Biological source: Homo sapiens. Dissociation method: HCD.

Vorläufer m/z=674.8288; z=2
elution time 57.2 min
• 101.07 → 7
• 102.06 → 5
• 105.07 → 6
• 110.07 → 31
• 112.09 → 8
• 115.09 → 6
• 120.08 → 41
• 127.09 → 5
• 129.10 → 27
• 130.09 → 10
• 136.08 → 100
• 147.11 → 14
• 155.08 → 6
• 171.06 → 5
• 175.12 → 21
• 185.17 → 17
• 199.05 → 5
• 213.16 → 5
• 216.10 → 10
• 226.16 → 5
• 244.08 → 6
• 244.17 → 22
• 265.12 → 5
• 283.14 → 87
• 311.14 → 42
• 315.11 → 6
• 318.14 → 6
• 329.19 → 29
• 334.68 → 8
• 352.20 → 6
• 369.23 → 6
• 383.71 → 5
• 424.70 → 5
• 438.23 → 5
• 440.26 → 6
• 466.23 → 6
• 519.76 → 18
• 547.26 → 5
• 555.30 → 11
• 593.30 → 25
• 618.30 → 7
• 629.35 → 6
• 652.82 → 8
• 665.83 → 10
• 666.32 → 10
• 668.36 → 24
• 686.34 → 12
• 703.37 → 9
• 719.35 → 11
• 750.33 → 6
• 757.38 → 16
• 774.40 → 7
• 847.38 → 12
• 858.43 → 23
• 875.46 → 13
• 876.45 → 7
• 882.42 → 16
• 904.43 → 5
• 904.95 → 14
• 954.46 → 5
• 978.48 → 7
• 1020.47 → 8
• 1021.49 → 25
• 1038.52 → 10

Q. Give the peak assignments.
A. 175.12 -> y1 +R, 329.19 -> y3 +PG, 703.37 -> y6 +MSR, 774.40 -> y7 +A, 875.46 -> y8 +T, 438.23 -> y8(2+), 1038.52 -> y9 +Y, 519.76 -> y9(2+), 593.30 -> y10(2+) +F, 311.14 -> b2 +YF, 1020.47 -> b8, 555.30 -> y5-NH3, 686.34 -> y6-NH3, 757.38 -> y7-NH3, 858.43 -> y8-NH3, 1021.49 -> y9-NH3, 283.14 -> a2, 665.83 -> precursor-H2O(2+), 666.32 -> precursor-NH3(2+), 127.09 -> int PG-CO, 155.08 -> int PG, 265.12 -> int YT, 112.09 -> imm. R-NH3, 120.08 -> imm. F, 136.08 -> imm. Y

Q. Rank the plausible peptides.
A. {"YFYTAMSRPGR": "99%"}

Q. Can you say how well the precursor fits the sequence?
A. Calculation gives m/z 674.8270, hence an error of +2.7 ppm.